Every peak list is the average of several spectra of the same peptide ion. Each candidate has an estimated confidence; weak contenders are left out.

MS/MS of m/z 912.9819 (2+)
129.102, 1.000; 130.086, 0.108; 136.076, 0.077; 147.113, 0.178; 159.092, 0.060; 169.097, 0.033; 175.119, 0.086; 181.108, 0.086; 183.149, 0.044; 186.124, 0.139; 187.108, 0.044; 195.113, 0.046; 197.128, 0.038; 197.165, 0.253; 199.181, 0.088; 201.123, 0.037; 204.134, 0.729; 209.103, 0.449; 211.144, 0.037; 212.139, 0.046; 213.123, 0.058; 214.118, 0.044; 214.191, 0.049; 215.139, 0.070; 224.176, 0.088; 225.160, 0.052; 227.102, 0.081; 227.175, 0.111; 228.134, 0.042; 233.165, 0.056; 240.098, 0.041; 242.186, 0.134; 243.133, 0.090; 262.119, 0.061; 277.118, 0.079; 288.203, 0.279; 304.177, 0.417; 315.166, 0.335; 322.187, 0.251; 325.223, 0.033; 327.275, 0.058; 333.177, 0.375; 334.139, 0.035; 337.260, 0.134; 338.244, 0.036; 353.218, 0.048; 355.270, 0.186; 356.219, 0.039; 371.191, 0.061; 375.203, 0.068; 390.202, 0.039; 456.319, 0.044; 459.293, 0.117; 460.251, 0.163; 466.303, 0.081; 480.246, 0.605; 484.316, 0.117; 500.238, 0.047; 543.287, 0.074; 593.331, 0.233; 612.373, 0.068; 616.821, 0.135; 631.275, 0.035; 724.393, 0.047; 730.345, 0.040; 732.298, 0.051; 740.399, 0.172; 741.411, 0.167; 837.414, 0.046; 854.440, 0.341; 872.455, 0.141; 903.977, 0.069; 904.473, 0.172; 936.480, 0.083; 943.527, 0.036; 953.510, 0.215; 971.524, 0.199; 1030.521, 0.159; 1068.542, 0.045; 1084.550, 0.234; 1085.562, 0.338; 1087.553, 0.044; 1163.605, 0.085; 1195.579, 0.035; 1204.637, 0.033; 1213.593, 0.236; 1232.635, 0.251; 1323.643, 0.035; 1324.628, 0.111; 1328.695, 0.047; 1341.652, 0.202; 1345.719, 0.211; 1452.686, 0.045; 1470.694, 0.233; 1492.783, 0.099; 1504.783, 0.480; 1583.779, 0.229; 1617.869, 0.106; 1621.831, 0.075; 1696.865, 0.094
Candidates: {"KLLEQEMVNFLFEGK": 0.99}
PTMs: none | Calculated mass: 1823.9492 Da | Backbone bonds with an ion: 14 of 14 | Residues the ladder does not order: none
Peaks accounted for: 129.10 (y1-H2O) | 130.09 (y1-NH3) | 147.11 (y1) | 186.12 (y2-H2O) | 187.11 (y2-NH3) | 199.18 (LL-CO internal) | 204.13 (y2) | 214.12 (VN internal) | 214.19 (a2) | 215.14 (LE-CO internal) | 224.18 (b2-H2O) | 225.16 (b2-NH3) | 227.18 (LL internal) | 242.19 (b2) | 243.13 (LE internal) | 262.12 (NF internal) | 277.12 (FE internal) | 315.17 (y3-H2O) | 327.28 (a3) | 333.18 (y3) | 334.14 (FEG internal) | 337.26 (b3-H2O) | 338.24 (b3-NH3) | 355.27 (b3) | 356.22 (LLE internal) | 371.19 (LEQ internal) | 375.20 (NFL internal) | 390.20 (LFE internal) | 456.32 (a4) | 466.30 (b4-H2O) | 480.25 (y4) | 484.32 (b4) | 500.24 (LEQE internal) | 543.29 (b9++) | 593.33 (y5) | 612.37 (b5) | 616.82 (b10++) | 724.39 (b6-NH3) | 740.40 (y6) | 741.41 (b6) | 837.41 (y7-NH3) | 854.44 (y7) | 872.46 (b7) | 903.98 (precursor-H2O++) | 904.47 (precursor-NH3++) | 936.48 (y8-NH3) | 943.53 (a8) | 953.51 (y8) | 971.52 (b8) | 1068.54 (b9-NH3) | 1084.55 (y9) | 1085.56 (b9) | 1195.58 (y10-H2O) | 1204.64 (a10) | 1213.59 (y10) | 1232.64 (b10) | 1323.64 (y11-H2O) | 1324.63 (y11-NH3) | 1328.70 (b11-NH3) | 1341.65 (y11) | 1345.72 (b11) | 1452.69 (y12-H2O) | 1470.69 (y12) | 1492.78 (b12) | 1583.78 (y13) | 1621.83 (b13) | 1696.87 (y14)

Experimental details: The sample originates from Escherichia coli. Dissociation method: HCD.